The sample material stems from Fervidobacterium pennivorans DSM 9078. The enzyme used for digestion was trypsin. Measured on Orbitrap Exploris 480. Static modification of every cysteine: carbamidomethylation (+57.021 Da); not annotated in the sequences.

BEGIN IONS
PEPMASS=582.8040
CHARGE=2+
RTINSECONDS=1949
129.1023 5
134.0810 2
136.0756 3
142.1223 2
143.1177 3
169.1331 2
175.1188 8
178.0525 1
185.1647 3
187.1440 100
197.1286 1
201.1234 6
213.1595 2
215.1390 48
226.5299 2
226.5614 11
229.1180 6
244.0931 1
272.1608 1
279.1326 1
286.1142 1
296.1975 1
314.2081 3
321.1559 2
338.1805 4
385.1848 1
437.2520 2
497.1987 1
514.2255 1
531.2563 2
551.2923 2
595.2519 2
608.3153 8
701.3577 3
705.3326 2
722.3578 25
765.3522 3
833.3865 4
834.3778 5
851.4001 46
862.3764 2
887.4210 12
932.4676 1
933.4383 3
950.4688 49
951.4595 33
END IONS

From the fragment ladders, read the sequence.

The uncharged mass of the precursor at m/z 582.8040 (2+) is 1163.593 Da.

Start at 19.018 (water plus a proton) and follow the y series from the C-terminus:
y1 175.1188: +156.1010 = R
y2 338.1805: +163.0617 = Y
y3 437.2520: +99.0715 = V
y4 551.2923: +114.0403 = N
y5 608.3153: +57.0230 = G
y6 722.3578: +114.0425 = N
y7 851.4001: +129.0423 = E
y8 950.4688: +99.0687 = V
From the last y ion to the intact peptide (MH+): 214.13 = a gap that fits L/I + T (order open)

Stepping through the b ions from the N-terminus, beginning from a proton (1.007):
b2 215.1390: +214.1317 = a gap that fits L/I + T (order open)
b3 314.2081: +99.0691 = V

Putting the steps together: [214.1317 Da]VENGNVYR. This is not a full sequence.

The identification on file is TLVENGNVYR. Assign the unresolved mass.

214.1317: TL, 214.132 by calculation
Peptide mass: 1163.593 Da (calculated).

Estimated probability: 99%
Assigned peaks:
ion	m/z
a2	187.1440
y8	950.4688
b2	215.1390
y7	851.4001
y6	722.3578
y5	608.3153
y1	175.1188
internal VE-CO	201.1234
internal VE	229.1180
y7-NH3	834.3778
y7-H2O	833.3865
y2	338.1805
b3	314.2081
internal LV-CO	185.1647
y8-NH3	933.4383
imm(Y)	136.0756
y6-NH3	705.3326
y4	551.2923
internal LV	213.1595
y3	437.2520
y2-NH3	321.1559
b3-H2O	296.1975
internal EN	244.0931
internal NGN	286.1142
internal NGNV	385.1848
b2-H2O	197.1286